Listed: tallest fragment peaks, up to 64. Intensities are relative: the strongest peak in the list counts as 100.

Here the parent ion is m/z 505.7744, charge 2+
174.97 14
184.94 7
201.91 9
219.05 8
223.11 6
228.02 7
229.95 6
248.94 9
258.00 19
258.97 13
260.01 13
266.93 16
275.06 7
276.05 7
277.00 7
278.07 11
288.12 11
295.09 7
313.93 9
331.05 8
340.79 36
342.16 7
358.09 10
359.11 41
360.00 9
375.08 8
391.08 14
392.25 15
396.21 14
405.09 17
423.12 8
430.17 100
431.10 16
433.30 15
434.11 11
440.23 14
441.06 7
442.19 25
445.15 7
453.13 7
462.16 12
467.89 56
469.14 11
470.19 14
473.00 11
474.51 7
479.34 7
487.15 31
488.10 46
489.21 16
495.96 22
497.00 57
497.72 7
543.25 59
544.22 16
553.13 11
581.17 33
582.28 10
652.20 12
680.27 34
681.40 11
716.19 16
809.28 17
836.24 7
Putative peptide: SNEHIAALR
Conf.: 99%
PTMs: none; Formula: C42H71N15O14; Error: +3.7 ppm; Backbone bonds with an ion: 8 of 8; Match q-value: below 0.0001; Measured neutral mass: 1009.534 Da; Order not fixed by the main ion series: none
Fragment assignments: 174.97 y(1) +R, 288.12 y(2) +L, 359.11 y(3) +A, 430.17 y(4) +A, 543.25 y(5) +I, 680.27 y(6) +H, 340.79 y(6) 2+, 809.28 y(7) +E, 405.09 y(7) 2+, 462.16 y(8) 2+ +N, 201.91 b(2) +SN, 331.05 b(3) +E, 581.17 b(5) +HI, 652.20 b(6) +A, 836.24 b(8) +AL, 342.16 y(3)-NH3, 453.13 y(8)-H2O 2+, 184.94 b(2)-NH3, 313.93 b(3)-NH3, 553.13 a(5), 497.00 precursor-H2O 2+, 360.00 y(3) isotope, 431.10 y(4) isotope, 544.22 y(5) isotope, 582.28 b(5) isotope, 681.40 y(6) isotope

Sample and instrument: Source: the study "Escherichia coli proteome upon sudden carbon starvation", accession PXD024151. The analysed material came from Escherichia coli. Conditions of this sample: material: cells. The peptides come from proteins digested with trypsin. The spectra come from LTQ Orbitrap Elite, and fragmentation was by CID. The fragment scans are low resolution (about ±0.5 m/z).